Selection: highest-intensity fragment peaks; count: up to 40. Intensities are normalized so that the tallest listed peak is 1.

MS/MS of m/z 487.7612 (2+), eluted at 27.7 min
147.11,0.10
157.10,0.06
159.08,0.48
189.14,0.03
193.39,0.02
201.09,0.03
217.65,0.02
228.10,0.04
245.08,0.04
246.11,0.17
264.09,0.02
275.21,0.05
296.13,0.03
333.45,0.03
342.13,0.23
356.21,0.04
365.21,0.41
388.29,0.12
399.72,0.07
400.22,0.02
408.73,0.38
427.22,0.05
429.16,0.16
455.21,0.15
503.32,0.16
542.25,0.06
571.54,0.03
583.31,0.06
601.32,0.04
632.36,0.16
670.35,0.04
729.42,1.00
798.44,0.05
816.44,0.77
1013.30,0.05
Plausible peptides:
1. SASPEDLKK: 0.99
Error: -0.2 ppm
Precursor neutral mass: 973.508 Da
Stretches of unproven order: S1-A2
Peak annotations: 147.11 -> y1 | 159.08 -> b2 | 228.10 -> b3-H2O | 245.08 -> ED internal | 246.11 -> b3 | 275.21 -> y2 | 342.13 -> PED internal | 356.21 -> y6-H2O^2 | 365.21 -> y6^2 | 388.29 -> y3 | 399.72 -> y7-H2O^2 | 400.22 -> y7-NH3^2 | 408.73 -> y7^2 | 429.16 -> SPED internal | 455.21 -> PEDL internal | 503.32 -> y4 | 583.31 -> PEDLK internal | 632.36 -> y5 | 729.42 -> y6 | 798.44 -> y7-H2O | 816.44 -> y7

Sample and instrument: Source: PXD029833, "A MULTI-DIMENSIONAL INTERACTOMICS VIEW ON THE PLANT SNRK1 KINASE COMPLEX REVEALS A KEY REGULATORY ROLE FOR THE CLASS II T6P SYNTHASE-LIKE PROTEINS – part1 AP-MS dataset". Sample from Arabidopsis thaliana. Digestion enzyme: trypsin.